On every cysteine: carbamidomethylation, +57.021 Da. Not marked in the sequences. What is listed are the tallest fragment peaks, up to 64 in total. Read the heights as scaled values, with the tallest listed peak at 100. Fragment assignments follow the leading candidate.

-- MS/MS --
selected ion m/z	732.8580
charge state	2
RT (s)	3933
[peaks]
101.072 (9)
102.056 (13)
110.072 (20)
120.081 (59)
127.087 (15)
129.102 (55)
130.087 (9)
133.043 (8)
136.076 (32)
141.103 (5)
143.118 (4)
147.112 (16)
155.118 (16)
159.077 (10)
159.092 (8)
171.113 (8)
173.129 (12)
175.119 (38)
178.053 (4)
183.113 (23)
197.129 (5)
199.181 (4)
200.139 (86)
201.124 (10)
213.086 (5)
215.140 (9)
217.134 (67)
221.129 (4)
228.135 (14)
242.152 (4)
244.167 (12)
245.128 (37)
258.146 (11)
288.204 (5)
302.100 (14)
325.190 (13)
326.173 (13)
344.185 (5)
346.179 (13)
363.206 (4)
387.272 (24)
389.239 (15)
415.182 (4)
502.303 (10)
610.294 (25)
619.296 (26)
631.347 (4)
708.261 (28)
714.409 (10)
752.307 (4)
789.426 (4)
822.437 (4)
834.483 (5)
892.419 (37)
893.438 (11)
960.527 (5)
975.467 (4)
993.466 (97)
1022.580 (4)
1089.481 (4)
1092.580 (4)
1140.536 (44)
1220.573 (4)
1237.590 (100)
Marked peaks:
- 102.056: imm. E
- 120.081: imm. F
- 133.043: imm. C(cam)
- 175.119: y1
- 200.139: a2
- 217.134: int(PF-CO)
- 228.135: b2
- 245.128: int(PF)
- 288.204: y2
- 325.190: b3
- 346.179: int(PFT)
- 387.272: y3
- 502.303: y4
- 610.294: y10-H2O(2+)
- 619.296: y10(2+)
- 631.347: y5
- 892.419: y7
- 975.467: y8-H2O
- 993.466: y8
- 1140.536: y9
- 1220.573: y10-NH3
- 1237.590: y10
Suggested sequence: NLPFTCTEDVIR, probability 99%
Chemical formula: C63H101N17O21S; Theoretical neutral mass: 1463.7079 Da; Mass error: -4.4 ppm; Source protein: RRM domain-containing protein (DPMN_011217, A0A9D4N3M8); Protein's organism: Dreissena polymorpha; Measured neutral mass: 1463.701 Da; Residues the ladder does not order: N1-L2, C6-T7

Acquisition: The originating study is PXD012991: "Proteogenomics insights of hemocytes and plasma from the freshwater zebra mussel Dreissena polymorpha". The specimen is from Dreissena polymorpha. Protein digestion was performed with trypsin. The mass spectrometer used for acquisition was Q Exactive.